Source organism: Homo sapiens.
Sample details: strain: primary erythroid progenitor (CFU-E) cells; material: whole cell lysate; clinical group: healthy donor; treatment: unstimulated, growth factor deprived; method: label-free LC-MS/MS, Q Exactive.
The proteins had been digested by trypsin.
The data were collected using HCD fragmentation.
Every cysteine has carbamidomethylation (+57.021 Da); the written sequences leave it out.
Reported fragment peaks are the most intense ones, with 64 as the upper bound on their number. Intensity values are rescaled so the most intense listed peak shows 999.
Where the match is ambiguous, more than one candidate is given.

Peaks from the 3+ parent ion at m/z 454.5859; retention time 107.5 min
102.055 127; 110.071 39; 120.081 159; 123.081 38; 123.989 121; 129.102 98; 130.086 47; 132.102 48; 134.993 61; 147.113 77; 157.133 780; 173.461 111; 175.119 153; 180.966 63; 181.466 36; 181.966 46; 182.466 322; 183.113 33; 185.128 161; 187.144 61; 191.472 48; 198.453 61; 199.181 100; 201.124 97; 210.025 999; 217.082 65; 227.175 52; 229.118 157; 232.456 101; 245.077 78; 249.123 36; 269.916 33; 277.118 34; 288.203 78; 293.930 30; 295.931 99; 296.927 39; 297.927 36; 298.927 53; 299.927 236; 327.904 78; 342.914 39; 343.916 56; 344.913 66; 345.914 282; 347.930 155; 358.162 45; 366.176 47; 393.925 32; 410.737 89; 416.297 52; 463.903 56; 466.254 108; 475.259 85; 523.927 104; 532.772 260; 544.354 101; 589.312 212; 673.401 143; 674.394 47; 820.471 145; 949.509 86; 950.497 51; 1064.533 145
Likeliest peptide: AIIDEFEQKLR (0.99)
Chemical formula: C61H100N16O19; Explained intensity: 39%; From protein: Condensin complex subunit 1 (NCAPD2, Q15021); Protein positions: 1280-1290; Measured neutral mass: 1360.736 Da
Peak labels:
157.133: a2
532.772: y8++
589.312: y9++
185.128: b2
120.081: imm F
175.119: y1
820.471: y6
1064.533: y8
673.401: y5
102.055: imm E
466.254: y7-H2O++
544.354: y4
410.737: y6++
949.509: y7
475.259: y7++
288.203: y2
416.297: y3
358.162: IDE internal